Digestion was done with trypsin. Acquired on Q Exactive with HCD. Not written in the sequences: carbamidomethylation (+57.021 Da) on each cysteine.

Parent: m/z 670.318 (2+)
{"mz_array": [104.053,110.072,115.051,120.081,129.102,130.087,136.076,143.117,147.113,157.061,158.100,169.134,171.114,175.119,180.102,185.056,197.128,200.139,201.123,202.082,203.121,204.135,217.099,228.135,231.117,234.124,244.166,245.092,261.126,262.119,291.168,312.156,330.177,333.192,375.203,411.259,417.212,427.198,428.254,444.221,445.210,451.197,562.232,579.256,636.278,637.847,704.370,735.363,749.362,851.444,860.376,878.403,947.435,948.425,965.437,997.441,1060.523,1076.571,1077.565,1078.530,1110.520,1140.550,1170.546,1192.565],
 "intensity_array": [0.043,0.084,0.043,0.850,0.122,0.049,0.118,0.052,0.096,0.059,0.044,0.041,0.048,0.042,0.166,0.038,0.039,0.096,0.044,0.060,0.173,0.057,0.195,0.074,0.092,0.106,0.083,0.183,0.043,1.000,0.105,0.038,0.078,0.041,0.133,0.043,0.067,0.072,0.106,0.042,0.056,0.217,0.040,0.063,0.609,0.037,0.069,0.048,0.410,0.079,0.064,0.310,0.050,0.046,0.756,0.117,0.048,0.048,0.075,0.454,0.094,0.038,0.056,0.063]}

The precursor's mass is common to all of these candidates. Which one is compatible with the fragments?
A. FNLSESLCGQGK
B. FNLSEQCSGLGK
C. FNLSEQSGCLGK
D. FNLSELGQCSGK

Candidate D. In terms of matched b and y ions, the counts are 9 for A, 9 for B, 9 for C and 13 for D.

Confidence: 0.99
Matched peaks: immonium F 120.08; y1-H2O 129.10; y1-NH3 130.09; internal-LG-CO 143.12; y1 147.11; internal-LG 171.11; internal-NL-CO 200.14; internal-LS 201.12; y2 204.14; internal-NL 228.14; a2 234.12; b2-NH3 245.09; b2 262.12; y3 291.17; b3 375.20; b4-H2O 444.22; b4-NH3 445.21; y4 451.20; y5-NH3 562.23; y5 579.26; y6 636.28; y7 749.36; y8 878.40; y9-H2O 947.44; y9 965.44; y10 1078.53; y11 1192.57